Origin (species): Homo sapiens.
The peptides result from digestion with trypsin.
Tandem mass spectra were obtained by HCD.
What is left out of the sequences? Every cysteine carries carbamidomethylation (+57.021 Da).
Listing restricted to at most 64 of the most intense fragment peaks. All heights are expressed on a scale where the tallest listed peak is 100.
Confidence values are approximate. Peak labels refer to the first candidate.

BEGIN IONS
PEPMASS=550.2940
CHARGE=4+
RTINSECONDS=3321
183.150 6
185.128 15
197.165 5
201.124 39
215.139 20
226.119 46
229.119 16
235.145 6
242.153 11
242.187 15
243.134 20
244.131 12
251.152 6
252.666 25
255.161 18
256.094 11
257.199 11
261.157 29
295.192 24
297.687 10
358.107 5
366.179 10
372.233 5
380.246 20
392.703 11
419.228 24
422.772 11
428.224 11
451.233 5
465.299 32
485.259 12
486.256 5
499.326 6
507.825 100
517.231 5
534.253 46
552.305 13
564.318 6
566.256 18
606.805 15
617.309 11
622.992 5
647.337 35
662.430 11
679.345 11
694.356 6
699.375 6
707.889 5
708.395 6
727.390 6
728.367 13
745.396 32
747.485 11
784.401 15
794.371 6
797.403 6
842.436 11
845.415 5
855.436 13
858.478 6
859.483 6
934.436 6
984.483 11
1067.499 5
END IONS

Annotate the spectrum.
- 534.253: y5
- 647.337: y6
- 745.396: b6
- 261.157: y2
- 419.228: y4
- 606.805: y11(2+)
- 784.401: y7
- 855.436: y8
- 728.367: b6-NH3
- 244.131: y2-NH3
- 485.259: y13(3+)
- 392.703: y7(2+)
- 984.483: y9
- 257.199: b2
- 428.224: y8(2+)
- 366.179: internal-HID
- 727.390: y13(2+)
- 859.483: b7+i
- 708.395: b12(2+)+i
- 858.478: b7
- 499.326: b4
- 699.375: b12-NH3(2+)
- 486.256: internal-KDLE
- 707.889: b12(2+)
- 451.233: internal-LEAH
- 517.231: y5-NH3
- 622.992: b16(3+)

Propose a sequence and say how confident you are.
1. KKLEMDLKDLEAHIDSANK: secure, 99%

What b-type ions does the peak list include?
b2, b4, b6, b7, b12 and b16.